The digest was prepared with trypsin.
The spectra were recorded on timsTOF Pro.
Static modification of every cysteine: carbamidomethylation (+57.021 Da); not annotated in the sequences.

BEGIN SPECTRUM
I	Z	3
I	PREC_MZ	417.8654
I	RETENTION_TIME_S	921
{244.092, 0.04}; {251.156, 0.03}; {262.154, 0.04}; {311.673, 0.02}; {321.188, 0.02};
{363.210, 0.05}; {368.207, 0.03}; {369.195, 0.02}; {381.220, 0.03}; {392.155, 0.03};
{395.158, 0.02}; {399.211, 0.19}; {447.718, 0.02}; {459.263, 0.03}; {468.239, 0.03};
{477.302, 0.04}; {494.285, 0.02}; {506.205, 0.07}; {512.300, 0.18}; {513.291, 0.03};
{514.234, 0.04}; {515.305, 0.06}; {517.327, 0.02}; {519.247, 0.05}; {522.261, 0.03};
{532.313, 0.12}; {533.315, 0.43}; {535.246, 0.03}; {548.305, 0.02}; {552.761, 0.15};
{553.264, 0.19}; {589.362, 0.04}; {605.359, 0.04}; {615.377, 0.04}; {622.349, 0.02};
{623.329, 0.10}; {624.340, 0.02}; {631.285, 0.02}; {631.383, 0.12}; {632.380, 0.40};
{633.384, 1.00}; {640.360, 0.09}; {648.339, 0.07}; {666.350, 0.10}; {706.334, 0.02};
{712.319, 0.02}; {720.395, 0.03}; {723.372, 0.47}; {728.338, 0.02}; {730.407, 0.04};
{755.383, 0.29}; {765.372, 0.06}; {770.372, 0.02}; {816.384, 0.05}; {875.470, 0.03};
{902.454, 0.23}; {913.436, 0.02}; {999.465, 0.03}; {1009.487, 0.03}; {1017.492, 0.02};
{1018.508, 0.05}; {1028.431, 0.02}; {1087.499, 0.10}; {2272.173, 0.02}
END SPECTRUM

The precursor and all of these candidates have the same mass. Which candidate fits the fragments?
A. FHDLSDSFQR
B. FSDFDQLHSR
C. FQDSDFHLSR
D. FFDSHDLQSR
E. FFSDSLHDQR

B fits best.

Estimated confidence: near certain
Peak labels:
755.383 y6
902.454 y7
553.264 y9²⁺ 13C
399.211 y3
512.300 y4
552.761 y9²⁺
1087.499 y9-NH3
623.329 y5-NH3
640.360 y5
262.154 y2
999.465 y8-H2O
494.285 y4-H2O
622.349 y5-H2O
1017.492 y8
311.673 y5-H2O²⁺
369.195 y6-H2O²⁺